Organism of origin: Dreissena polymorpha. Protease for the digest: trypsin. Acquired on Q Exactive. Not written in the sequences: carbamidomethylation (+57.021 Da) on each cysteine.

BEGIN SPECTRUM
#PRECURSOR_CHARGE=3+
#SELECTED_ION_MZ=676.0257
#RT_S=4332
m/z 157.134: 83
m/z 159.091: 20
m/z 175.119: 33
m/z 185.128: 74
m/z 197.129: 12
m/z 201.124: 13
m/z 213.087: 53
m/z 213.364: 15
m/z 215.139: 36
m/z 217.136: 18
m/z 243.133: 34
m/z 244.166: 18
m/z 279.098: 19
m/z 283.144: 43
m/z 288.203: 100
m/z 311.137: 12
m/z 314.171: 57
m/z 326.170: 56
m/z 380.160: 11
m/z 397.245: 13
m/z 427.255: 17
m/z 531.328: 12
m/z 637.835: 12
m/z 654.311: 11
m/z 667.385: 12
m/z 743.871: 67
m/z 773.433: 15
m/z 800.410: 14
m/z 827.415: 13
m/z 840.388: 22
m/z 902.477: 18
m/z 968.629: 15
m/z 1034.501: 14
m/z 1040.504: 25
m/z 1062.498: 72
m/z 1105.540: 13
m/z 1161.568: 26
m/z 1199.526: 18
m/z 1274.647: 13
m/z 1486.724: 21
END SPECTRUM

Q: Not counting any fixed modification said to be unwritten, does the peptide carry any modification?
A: None.

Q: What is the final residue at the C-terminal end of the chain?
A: Arginine, i.e. R.

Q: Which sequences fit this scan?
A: ALEILPDLVCENQKDLR
Confidence in the match: 99%

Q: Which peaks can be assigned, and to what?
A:
mz,ion
288.203,y2
157.134,a2
185.128,b2
1062.498,y8
743.871,y12²⁺
314.171,b3
326.170,int(LPD)
213.087,int(PD)
215.139,int(LE-CO)
243.133,int(LE)
175.119,y1
1161.568,y9
1486.724,y12
902.477,y7
427.255,b4
773.433,y6
800.410,y13²⁺
1274.647,y10
531.328,y4
637.835,y10²⁺

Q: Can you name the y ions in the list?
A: y1, y2, y4, y6, y7, y8, y9, y10, y12 and y13.

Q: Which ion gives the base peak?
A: That's y2 at m/z 288.203, in other words the last 2 residues (LR), charge 1+.

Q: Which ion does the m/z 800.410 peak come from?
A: That's y13²⁺ at m/z 800.410, in other words the last 13 residues (LPDLVCENQKDLR), charge 2+.

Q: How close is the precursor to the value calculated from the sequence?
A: Compared with the calculated m/z (676.0261), the error amounts to -0.6 ppm.